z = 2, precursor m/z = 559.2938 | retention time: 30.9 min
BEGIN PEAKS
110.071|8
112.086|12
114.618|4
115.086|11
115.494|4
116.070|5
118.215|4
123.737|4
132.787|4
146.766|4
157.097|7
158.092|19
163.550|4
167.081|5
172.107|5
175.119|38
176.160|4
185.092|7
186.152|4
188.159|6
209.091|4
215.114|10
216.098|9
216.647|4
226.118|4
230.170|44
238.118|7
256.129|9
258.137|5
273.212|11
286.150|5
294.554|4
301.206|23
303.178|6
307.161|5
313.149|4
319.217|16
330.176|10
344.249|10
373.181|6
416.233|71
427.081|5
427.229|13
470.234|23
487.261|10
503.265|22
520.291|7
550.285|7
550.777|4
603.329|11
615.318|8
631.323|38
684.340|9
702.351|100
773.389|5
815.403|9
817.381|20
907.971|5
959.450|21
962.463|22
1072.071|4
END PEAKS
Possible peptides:
1. (tmt)-AN(deam)SQPSAGR, 99%
Modifications: a TMT 6/10/11-plex tag on the N-terminus and deamidation on N2
Formula: C42[13C]4H77N14[15N]O17
Calculated mass: 1116.5726 Da
Precursor error: +0.4 ppm
Backbone bonds with an ion: 6 of 8
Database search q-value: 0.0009
Protein match: Replication protein A 32 kDa subunit (RPA2, P15927)
Residues: 172-180
Organism: Homo sapiens
Measured neutral mass: 1116.573 Da
Order taken from the database: P5-S6, A7-G8
Ions assigned: y1 (175.119) | y3 (303.178) | y5 (487.261) | y6 (615.318) | y7 (702.351) | y8 (817.381) | b1 (301.206) | b2 (416.233) | b3 (503.265) | b4 (631.323) | b6 (815.403) | y1-17 (158.092) | y2-17 (215.114) | y3-17 (286.150) | y4-17 (373.181) | y5-17 (470.234) | y7-18 (684.340) | a1 (273.212) | a4 (603.329) | prec-18^2 (550.285) | prec-17^2 (550.777) | int PS-28 (157.097) | int PS-18 (167.081) | int PS (185.092) | int SQ (216.098) | int QP (226.118) | int PSA-18 (238.118) | int PSA (256.129) | int SQP (313.149) | imm R-17 (112.086) | whole tag (230.170)

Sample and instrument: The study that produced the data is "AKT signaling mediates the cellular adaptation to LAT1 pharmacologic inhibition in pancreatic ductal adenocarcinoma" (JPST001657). The material is from Homo sapiens. The sample: strain: MIA PaCa-2; material: cells. The proteins were cleaved with trypsin. Instrument = Q Exactive.